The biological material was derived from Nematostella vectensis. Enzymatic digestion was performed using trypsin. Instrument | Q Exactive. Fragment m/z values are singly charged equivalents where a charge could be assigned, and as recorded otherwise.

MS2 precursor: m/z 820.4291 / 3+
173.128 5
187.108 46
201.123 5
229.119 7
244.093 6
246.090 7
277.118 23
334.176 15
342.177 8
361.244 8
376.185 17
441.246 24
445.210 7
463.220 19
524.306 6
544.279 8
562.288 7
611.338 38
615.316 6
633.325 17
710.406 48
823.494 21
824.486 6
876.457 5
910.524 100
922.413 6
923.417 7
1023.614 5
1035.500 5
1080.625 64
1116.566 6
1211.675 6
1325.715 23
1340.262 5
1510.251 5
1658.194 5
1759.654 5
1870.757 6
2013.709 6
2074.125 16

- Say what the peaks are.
  internal IS-CO 173.128, b2 187.108, internal IS 201.123, internal EV 229.119, internal NM 246.090, internal FE 277.118, b3 334.176, y3 361.244, internal VFE 376.185, b4-H2O 445.210, b4 463.220, y4 524.306, b5-H2O 544.279, b5 562.288, y5 611.338, b6-H2O 615.316, b6 633.325, y6 710.406, y7 823.494, y8 910.524, b9 922.413, y9 1023.614, b10 1035.500, y10 1080.625, b11-H2O 1116.566, y11 1211.675, y12 1325.715

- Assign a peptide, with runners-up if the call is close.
  SVFEVASSDLVNMGISIVSYTIK (prob. 99%)

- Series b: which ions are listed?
  b2, b3, b4, b5, b6, b9 and b10.